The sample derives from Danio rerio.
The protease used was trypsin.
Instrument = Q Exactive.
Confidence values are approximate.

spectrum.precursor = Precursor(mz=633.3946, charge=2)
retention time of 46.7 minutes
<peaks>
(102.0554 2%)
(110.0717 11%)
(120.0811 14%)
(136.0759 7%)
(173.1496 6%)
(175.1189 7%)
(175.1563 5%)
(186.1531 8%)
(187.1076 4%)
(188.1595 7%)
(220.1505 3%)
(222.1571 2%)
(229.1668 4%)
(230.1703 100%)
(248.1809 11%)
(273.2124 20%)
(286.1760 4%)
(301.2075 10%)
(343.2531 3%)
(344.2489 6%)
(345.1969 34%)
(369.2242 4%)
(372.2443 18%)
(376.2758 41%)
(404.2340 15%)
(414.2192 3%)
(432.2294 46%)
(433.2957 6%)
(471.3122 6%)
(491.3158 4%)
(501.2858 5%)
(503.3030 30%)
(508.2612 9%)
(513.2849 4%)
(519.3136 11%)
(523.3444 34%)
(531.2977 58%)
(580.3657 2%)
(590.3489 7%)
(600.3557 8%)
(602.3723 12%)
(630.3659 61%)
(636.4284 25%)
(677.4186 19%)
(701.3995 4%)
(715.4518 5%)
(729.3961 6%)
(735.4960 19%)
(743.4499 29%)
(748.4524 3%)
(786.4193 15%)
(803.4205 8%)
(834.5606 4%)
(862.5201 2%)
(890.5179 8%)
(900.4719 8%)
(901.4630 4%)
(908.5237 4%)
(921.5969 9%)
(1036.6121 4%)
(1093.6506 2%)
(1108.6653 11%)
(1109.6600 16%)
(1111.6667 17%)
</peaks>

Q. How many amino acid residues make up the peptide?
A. Residues: 7.

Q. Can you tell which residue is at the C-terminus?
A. Residue: lysine (K).

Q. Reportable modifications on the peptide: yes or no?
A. Affirmative: a TMT 6/10/11-plex tag on the N-terminus and a TMT 6/10/11-plex tag on K7.

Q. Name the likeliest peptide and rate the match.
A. [+229.1629]-DSVVLFK[+229.1629], 0.99

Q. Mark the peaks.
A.
m/z 376.2758: y1
m/z 523.3444: y2
m/z 636.4284: y3
m/z 735.4960: y4
m/z 834.5606: y5
m/z 921.5969: y6
m/z 345.1969: b1
m/z 432.2294: b2
m/z 531.2977: b3
m/z 630.3659: b4
m/z 743.4499: b5
m/z 890.5179: b6
m/z 414.2192: b2-18
m/z 513.2849: b3-18
m/z 404.2340: a2
m/z 503.3030: a3
m/z 602.3723: a4
m/z 715.4518: a5
m/z 862.5201: a6
m/z 187.1076: int. SV
m/z 286.1760: int. SVV
m/z 120.0811: imm F
m/z 230.1703: whole tag
Looks chimeric with: [+229.1629]-AAFAPFGK[+229.1629] [z=2] - b2 372.2443, y2 433.2957, b3 519.3136, y3 580.3657, b4 590.3489, y4 677.4186, y5 748.4524